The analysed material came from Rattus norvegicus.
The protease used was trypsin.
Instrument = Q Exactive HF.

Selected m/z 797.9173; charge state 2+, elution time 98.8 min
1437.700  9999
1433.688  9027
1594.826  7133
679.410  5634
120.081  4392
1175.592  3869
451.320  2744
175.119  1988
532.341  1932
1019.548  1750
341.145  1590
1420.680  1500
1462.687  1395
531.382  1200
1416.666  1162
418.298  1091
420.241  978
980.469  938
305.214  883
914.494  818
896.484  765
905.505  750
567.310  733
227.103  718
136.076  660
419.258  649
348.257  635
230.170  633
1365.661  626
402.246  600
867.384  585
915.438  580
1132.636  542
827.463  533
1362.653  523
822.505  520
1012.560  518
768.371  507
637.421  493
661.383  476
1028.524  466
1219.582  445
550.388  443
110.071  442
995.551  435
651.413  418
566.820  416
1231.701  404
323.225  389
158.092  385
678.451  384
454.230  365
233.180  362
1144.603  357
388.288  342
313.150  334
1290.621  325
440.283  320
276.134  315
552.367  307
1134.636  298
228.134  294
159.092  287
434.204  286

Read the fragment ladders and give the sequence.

For the precursor at m/z 797.9173 in charge state 2+, the neutral mass is 1593.820 Da.

y series, C-terminal end first, starting from the mass of water plus a proton (19.018):
y1 175.119: +156.101 = R
y(n) 768.371: +593.252 = an unassigned stretch
y(n) 915.438: +147.067 = F
y(n) 1028.524: +113.086 = L/I
y(n) 1175.592: +147.068 = F
Interval from the last y ion to the full peptide (MH+): 419.24 = D with the terminal +304.21

The b series goes from the N-terminus, and its starting value is a proton (1.007):
b1 420.241: +419.234 = D with the terminal +304.21
b2 567.310: +147.069 = F
b4 827.463: +260.153 = a gap that may be F + L/I (this step gives no order)
b5 914.494: +87.031 = S
b7 1144.603: +230.109 = a gap that may be E + T, or M + V (this step gives no order)
Between the last b ion and the whole peptide (MH+ - H2O): 432.21 = an unassigned stretch

The complement of y 175.119 lies 276.11 from b 1144.603: a gap that may be E + F (this step gives no order)

From these steps alone: (tmtpro)-DFLFS(230.109 Da)(276.11 Da)R. Mass does not tell L from I, so L stands for either.

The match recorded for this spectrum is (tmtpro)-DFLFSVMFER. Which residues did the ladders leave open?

The gap of 230.109 is VM, calculated 230.109.
The gap of 276.11 is FE, calculated 276.111.
Total: 1593.819 Da calculated, 1593.820 Da from the precursor.

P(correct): 99%
Peak assignments:
1594.826,p
120.081,immonium F
1175.592,y9
175.119,y1
420.241,b1
305.214,cleaved tag
914.494,b5
896.484,b5-H2O
567.310,b2
915.438,y7
827.463,b4
768.371,y6
1028.524,y8
995.551,b6-H2O
158.092,y1-NH3
1144.603,b7
434.204,y3-NH3